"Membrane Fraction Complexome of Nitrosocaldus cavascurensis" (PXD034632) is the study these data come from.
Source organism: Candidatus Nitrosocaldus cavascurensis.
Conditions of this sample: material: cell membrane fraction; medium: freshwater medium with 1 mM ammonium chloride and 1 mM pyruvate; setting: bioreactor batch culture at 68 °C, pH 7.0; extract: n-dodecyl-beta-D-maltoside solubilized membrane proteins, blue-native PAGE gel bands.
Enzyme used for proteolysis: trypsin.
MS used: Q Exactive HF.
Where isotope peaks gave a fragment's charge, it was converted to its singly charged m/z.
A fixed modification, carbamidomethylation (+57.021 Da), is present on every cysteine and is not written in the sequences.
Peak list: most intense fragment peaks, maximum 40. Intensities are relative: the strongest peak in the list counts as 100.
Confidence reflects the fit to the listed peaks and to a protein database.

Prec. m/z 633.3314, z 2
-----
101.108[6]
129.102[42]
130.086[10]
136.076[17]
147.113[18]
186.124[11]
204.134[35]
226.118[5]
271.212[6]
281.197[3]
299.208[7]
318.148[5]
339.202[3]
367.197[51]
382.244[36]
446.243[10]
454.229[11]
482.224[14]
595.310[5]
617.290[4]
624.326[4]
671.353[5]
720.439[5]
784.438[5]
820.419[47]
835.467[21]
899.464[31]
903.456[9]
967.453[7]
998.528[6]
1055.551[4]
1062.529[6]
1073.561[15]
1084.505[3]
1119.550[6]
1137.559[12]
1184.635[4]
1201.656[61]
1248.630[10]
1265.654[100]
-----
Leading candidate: KGIM[Oxidation]PQIDYGK (confidence 0.99)
Elemental formula: C56H92N14O17S; Theoretical neutral mass: 1264.6486 Da; Matched intensity: 88%; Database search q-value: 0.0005; Measured neutral mass: 1264.648 Da
Ion assignments:
- a1, 101.108
- y1-H2O, 129.102
- y1-NH3, 130.086
- imm. Y, 136.076
- y1, 147.113
- b2, 186.124
- y2, 204.134
- internal PQ, 226.118
- a3, 271.212
- b3-H2O, 281.197
- b3, 299.208
- internal GIM[Oxidation], 318.148
- internal PQI, 339.202
- y3, 367.197
- b4-CH4SO, 382.244
- b4, 446.243
- internal PQID, 454.229
- y4, 482.224
- y5, 595.310
- internal PQIDY, 617.290
- p-H2O++, 624.326
- b6, 671.353
- b7-CH4SO, 720.439
- b7, 784.438
- y7, 820.419
- b8-CH4SO, 835.467
- b8, 899.464
- y8-CH4SO, 903.456
- y8, 967.453
- b9-CH4SO, 998.528
- b10-CH4SO, 1055.551
- b9, 1062.529
- y10-CH4SO, 1073.561
- b10, 1119.550
- y10, 1137.559
- p, 1265.654